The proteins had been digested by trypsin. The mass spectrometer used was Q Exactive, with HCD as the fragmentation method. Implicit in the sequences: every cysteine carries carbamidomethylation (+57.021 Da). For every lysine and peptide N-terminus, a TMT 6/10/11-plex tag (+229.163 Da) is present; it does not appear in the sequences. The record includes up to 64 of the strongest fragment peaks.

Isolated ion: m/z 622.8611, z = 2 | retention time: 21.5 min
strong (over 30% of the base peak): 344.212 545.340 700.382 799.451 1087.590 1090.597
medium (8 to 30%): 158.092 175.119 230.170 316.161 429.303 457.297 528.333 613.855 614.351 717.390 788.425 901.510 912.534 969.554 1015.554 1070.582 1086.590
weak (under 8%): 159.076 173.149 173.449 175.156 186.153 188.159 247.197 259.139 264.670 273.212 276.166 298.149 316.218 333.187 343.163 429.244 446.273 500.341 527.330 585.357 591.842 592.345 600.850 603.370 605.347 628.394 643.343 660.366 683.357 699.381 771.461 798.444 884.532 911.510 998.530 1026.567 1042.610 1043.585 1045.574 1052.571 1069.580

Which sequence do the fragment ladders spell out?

The precursor appears at m/z 622.8611 with charge 2+; its neutral mass is 1243.708 Da.

Reading the y ions from the C-terminus, with water plus a proton (19.018) as the start:
y1 175.119: +156.101 = R
y2 276.166: +101.047 = T
y3 333.187: +57.021 = G
y4 446.273: +113.086 = L/I
y5 545.340: +99.067 = V
y6 660.366: +115.026 = D
y7 717.390: +57.024 = G
y8 788.425: +71.035 = A
y9 901.510: +113.085 = L/I
The gap from the last y ion to the whole peptide (MH+) is 343.20, which corresponds to N with the terminal +229.16

b ions: N-terminus first, starting mass one proton (1.007):
b1 344.212: +343.205 = N with the terminal +229.16
b2 457.297: +113.085 = L/I
b3 528.333: +71.036 = A
b4 585.357: +57.024 = G
b5 700.382: +115.025 = D
b6 799.451: +99.069 = V
b7 912.534: +113.083 = L/I
b8 969.554: +57.020 = G
From the end of the b ladder to the whole peptide (MH+, less water): 257.15 = a gap that fits R + T (order open)

The peptide comes out as NLAGDVIGTR, calculated mass 1243.709 Da. The ladders do not distinguish L from I.

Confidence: 99%
Peaks accounted for: y1-NH3 at 158.09, int(GT) at 159.08, y1 at 175.12, tag ion at 230.17, y2-NH3 at 259.14, y2 at 276.17, y3-NH3 at 316.16, a1 at 316.22, y3 at 333.19, int(AGDV) at 343.16, b1 at 344.21, y4-NH3 at 429.24, a2 at 429.30, y4 at 446.27, b2 at 457.30, a3 at 500.34, y5-H2O at 527.33, b3 at 528.33, y5 at 545.34, b4 at 585.36, prec-H2O^2 at 613.86, prec-NH3^2 at 614.35, y6-NH3 at 643.34, y6 at 660.37, b5-NH3 at 683.36, y7-H2O at 699.38, b5 at 700.38, y7 at 717.39, y8 at 788.43, b6 at 799.45, y9 at 901.51, b7 at 912.53, b8 at 969.55